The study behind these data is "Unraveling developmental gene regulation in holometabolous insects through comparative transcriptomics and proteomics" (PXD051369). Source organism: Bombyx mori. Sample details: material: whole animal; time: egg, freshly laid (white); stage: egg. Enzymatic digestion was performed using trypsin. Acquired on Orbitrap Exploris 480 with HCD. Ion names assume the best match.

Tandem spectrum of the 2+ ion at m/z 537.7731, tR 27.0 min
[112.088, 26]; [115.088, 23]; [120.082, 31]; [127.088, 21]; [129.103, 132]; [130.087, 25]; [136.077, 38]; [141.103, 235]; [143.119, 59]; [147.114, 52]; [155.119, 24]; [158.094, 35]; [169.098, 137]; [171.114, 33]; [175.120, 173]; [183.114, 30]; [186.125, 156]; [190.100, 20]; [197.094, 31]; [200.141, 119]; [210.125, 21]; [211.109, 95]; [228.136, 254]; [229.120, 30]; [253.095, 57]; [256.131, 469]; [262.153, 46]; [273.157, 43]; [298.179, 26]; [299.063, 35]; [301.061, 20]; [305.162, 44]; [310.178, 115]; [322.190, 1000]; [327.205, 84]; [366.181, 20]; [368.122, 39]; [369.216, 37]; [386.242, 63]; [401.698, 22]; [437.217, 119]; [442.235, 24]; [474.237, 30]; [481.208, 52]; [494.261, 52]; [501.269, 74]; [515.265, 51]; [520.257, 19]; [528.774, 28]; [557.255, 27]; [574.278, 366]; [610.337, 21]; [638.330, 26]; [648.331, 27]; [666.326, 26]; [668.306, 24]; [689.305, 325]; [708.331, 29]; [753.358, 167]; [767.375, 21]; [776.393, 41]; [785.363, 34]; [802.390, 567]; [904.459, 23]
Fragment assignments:
175.12  y1 +R
322.19  y2 +F
437.22  y3 +D
574.28  y4 +H
689.31  y5 +D
802.39  y6 +L
401.70  y6 2+
494.26  y7 2+ +K[+57.0215]
273.16  b2 +SK[+57.0215]
386.24  b3 +L
501.27  b4 +D
638.33  b5 +H
753.36  b6 +D
158.09  y1-NH3
305.16  y2-NH3
557.26  y4-NH3
785.36  y6-NH3
256.13  b2-NH3
369.22  b3-NH3
610.34  a5
229.12  int. LD
253.10  int. DH
366.18  int. LDH
368.12  int. DHD
481.21  int. LDHD
112.09  R-NH3 immonium
120.08  F immonium
Best hit: SK[+57.0215]LDHDFR, 70%